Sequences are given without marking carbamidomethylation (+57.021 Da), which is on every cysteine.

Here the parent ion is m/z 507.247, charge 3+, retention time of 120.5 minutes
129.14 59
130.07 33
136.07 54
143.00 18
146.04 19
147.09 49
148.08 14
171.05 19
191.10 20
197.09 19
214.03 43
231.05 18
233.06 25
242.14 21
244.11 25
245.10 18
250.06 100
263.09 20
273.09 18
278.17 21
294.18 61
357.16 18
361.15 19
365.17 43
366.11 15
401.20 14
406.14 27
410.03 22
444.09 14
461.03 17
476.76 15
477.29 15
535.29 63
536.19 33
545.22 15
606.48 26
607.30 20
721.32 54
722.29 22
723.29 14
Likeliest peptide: NYAGVFM[+15.9949]DAGLAFK, 0.99
Mods: oxidation on M7; Calculated monoisotopic mass: 1518.7177 Da; Cleavages seen: 8 of 13; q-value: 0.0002; Species: Mus musculus
Ions assigned: 147.09 y1 | 294.18 y2 | 365.17 y3 | 535.29 y5 | 606.48 y6 | 721.32 y7 | 361.15 y7^2 | 278.17 b2 | 406.14 b4 | 129.14 y1-H2O | 250.06 a2 | 136.07 imm. Y | 366.11 y3+i | 722.29 y7+i

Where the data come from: The biological material was derived from Mus musculus. The enzyme used for digestion was trypsin. Fragment tolerance: 0.5 m/z.